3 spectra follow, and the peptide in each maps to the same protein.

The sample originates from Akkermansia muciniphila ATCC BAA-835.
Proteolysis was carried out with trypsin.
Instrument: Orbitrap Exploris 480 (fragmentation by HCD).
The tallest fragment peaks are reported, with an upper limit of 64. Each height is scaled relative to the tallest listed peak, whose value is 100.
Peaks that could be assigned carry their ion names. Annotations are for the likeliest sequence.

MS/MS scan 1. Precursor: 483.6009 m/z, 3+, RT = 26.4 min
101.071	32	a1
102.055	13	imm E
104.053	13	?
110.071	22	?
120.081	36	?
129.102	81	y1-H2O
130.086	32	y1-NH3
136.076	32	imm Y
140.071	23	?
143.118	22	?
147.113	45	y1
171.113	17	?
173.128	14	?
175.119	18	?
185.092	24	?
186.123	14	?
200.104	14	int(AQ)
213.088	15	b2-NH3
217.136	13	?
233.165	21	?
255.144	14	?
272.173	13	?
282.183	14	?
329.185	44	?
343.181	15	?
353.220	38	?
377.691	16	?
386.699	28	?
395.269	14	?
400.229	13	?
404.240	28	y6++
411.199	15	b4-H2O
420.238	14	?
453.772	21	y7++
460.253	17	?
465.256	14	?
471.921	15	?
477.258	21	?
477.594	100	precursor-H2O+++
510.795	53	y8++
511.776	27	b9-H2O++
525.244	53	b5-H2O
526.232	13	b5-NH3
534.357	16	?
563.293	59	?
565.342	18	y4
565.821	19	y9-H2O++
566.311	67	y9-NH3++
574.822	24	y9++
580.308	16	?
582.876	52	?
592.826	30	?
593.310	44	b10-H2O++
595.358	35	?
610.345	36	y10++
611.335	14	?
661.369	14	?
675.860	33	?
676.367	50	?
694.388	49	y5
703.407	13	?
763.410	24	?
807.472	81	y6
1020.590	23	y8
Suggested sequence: QTAQNVLERYVK
Confidence: 0.99

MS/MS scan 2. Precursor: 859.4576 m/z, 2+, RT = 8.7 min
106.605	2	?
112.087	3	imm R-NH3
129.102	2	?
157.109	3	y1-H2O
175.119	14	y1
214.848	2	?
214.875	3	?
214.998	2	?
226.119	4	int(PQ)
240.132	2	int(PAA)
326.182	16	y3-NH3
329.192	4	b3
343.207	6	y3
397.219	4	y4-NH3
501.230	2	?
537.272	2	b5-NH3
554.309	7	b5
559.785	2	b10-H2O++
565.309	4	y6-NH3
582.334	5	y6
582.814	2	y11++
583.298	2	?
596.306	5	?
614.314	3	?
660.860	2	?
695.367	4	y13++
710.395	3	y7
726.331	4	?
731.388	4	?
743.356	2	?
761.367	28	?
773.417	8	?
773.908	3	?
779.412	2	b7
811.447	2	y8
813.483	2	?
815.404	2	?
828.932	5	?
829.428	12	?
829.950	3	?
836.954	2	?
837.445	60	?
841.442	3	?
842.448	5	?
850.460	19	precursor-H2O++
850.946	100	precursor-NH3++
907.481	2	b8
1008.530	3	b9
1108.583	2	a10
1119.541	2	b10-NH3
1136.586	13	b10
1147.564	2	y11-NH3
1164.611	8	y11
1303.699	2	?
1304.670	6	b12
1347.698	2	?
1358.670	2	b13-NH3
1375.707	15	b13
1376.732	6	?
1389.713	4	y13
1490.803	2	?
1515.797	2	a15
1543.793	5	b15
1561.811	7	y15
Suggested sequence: RATPQPQQTQPAAPAR
Confidence: 0.99

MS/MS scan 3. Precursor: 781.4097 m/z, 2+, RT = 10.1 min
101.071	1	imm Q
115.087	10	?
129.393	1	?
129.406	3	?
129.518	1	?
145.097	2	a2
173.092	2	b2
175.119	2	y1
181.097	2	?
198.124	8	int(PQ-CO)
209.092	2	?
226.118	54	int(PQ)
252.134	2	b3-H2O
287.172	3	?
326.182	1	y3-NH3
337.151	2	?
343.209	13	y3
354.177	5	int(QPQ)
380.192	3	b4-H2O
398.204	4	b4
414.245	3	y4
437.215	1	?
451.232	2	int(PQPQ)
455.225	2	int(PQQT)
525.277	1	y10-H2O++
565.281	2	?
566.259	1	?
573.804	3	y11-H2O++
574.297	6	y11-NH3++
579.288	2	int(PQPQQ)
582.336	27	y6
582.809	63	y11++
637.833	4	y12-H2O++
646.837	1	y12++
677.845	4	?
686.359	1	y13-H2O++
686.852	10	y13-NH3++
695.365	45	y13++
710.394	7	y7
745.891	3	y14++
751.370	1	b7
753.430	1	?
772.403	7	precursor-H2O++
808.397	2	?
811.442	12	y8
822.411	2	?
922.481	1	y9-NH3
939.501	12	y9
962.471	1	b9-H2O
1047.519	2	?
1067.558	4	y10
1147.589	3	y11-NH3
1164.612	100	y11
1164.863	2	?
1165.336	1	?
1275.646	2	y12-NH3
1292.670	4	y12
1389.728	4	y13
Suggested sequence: ATPQPQQTQPAAPAR
Confidence: 0.99

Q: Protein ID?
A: Uncharacterized protein (Amuc_0715, B2UQ17).

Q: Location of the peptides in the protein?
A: RATPQPQQTQPAAPAR (69-84), ATPQPQQTQPAAPAR (70-84), QTAQNVLERYVK (121-132).

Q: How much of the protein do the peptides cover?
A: The peptides cover 28 of the 213 residues, i.e. 13%.